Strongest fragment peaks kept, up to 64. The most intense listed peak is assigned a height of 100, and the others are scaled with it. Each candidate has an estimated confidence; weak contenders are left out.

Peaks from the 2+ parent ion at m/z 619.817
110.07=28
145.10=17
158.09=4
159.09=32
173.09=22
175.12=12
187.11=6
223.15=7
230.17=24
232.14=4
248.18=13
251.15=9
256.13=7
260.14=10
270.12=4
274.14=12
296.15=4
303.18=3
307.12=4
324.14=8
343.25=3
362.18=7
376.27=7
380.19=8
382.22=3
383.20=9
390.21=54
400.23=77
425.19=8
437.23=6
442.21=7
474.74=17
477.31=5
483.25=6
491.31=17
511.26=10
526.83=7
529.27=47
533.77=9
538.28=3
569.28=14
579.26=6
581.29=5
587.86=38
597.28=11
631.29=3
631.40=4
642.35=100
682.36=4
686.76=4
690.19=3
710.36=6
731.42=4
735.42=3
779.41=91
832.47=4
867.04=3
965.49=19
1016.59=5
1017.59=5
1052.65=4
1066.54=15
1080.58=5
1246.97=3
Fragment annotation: y1 +R 175.12, y2 +G 232.14, y3 +A 303.18, y4 +P 400.23, y5 +E 529.27, y6 +L 642.35, y7 +H 779.41, y7++ 390.21, y8 +W 965.49, y8++ 483.25, y9 +T 1066.54, y9++ 533.77, b2 +TA 173.09, b3 +T 274.14, b5 +WH 597.28, b6 +L 710.36, y1-NH3 158.09, y4-H2O 382.22, y4-NH3 383.20, y5-H2O 511.26, y8-NH3++ 474.74, b3-H2O 256.13, b4-H2O 442.21, b5-H2O 579.26, a2 145.10, a5 569.28, a6 682.36, internal-HL-CO 223.15, internal-HL 251.15, internal-WH-CO 296.15, internal-WH 324.14, internal-HLE-H2O 362.18, internal-HLE 380.19, internal-TWH 425.19, internal-WHL 437.23, immonium H 110.07, immonium W 159.09
Shortlist:
1. TATWHLEPAGR	99%
PTMs: none; Theoretical neutral mass: 1237.6204 Da; Explained intensity: 78%; Bonds covered: 9 of 10; From protein: Acyl-CoA thioesterase 2 (LOC101092274, A0ABI8A1C5); Location: 40-50; Protein's organism: Felis catus; Neutral mass: 1237.619 Da

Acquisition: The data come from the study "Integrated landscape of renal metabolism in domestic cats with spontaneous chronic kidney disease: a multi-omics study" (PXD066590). The origin of the sample is Felis catus. The sample: material: kidney cortex. Proteins were proteolysed with trypsin. These spectra were measured on Orbitrap Fusion Lumos.